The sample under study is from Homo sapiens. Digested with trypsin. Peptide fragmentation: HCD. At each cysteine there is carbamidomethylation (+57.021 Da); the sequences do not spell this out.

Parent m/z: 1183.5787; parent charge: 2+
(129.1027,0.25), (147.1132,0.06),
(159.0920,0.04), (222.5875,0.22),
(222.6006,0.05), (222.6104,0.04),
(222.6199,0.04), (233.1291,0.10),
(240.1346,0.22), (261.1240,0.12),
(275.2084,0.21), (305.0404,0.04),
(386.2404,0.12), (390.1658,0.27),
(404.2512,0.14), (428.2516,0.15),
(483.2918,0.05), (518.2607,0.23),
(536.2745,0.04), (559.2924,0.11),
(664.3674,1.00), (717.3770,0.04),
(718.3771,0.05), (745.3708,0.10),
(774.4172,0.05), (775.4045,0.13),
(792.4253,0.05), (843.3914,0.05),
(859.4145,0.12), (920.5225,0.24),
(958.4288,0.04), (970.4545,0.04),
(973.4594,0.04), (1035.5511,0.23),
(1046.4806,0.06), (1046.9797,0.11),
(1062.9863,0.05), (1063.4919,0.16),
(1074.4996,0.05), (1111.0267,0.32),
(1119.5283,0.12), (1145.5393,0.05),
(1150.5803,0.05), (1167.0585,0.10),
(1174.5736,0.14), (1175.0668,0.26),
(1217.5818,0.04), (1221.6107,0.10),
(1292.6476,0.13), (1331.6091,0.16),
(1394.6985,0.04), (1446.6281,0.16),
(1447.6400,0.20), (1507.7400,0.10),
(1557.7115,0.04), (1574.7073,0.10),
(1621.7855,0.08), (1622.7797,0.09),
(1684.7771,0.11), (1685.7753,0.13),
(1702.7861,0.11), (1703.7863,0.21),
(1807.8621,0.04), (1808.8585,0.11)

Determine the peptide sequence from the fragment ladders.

At charge 2+, a precursor m/z of 1183.5787 gives a neutral mass of 2365.143 Da.

The y series is read from the C-terminus and starts from water plus a proton (19.018):
y1 147.1132: +128.0954 = K
y2 275.2084: +128.0952 = K
y3 404.2512: +129.0428 = E
y5 664.3674: +260.1162 = a gap, perhaps L/I + M(+15.99), or P + Y
y6 792.4253: +128.0579 = Q
y7 920.5225: +128.0972 = K
y8 1035.5511: +115.0286 = D
y9 1150.5803: +115.0292 = D
y10 1221.6107: +71.0304 = A
y11 1292.6476: +71.0369 = A
y13 1507.7400: +215.0924 = a gap, perhaps N + T, or Q + S
y14 1621.7855: +114.0455 = N
y15 1807.8621: +186.0766 = W
Last y ion to whole peptide (MH+): 558.29 = an open gap

b ladder as read from the N-terminus, with a proton (1.007) as the base:
b? 428.2516: +427.2443 = an open gap
b? 559.2924: +131.0408 = M
b? 745.3708: +186.0784 = W
b? 859.4145: +114.0437 = N
b? 973.4594: +114.0449 = N
b? 1074.4996: +101.0402 = T
b? 1145.5393: +71.0397 = A
b? 1331.6091: +186.0698 = a gap, perhaps W, or A + D, or E + G
b? 1446.6281: +115.0190 = D
b? 1702.7861: +256.1580 = a gap, perhaps K + Q

The steps fix [427.2443]MWNNTAADDKQ[260.1162]EKK, where a mass stands for residues that they leave open.

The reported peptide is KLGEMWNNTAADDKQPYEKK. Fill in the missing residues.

427.2443: KLGE, 427.243 by calculation
260.1162: PY, 260.116 by calculation
Whole peptide: calculated 2365.137 Da, measured 2365.143.

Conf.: secure
Labelled peaks: 147.1132 = y1 +K | 275.2084 = y2 +K | 404.2512 = y3 +E | 664.3674 = y5 +PY | 792.4253 = y6 +Q | 920.5225 = y7 +K | 1035.5511 = y8 +D | 1150.5803 = y9 +D | 1221.6107 = y10 +A | 1292.6476 = y11 +A | 1507.7400 = y13 +NT | 1621.7855 = y14 +N | 1807.8621 = y15 +W | 1062.9863 = y18^2 +GEM | 1119.5283 = y19^2 +L | 428.2516 = b4 | 559.2924 = b5 +M | 745.3708 = b6 +W | 859.4145 = b7 +N | 973.4594 = b8 +N | 1074.4996 = b9 +T | 1145.5393 = b10 +A | 1331.6091 = b12 +AD | 1446.6281 = b13 +D | 1702.7861 = b15 +KQ | 1046.4806 = b18^2 +PYE | 129.1027 = y1-H2O | 386.2404 = y3-H2O | 774.4172 = y6-H2O | 775.4045 = y6-NH3 | 1111.0267 = y19-NH3^2 | 1557.7115 = b14-NH3 | 1684.7771 = b15-H2O | 1685.7753 = b15-NH3 | 843.3914 = b15-NH3^2 | 717.3770 = a6 | 1174.5736 = precursor-H2O^2 | 1175.0668 = precursor-NH3^2 | 233.1291 = int(PY-CO) | 261.1240 = int(PY) | 390.1658 = int(PYE) | 518.2607 = int(PYEK) | 159.0920 = immonium W | 1046.9797 = b18^2+i | 1447.6400 = b13+i | 1622.7797 = y14+i | 1703.7863 = b15+i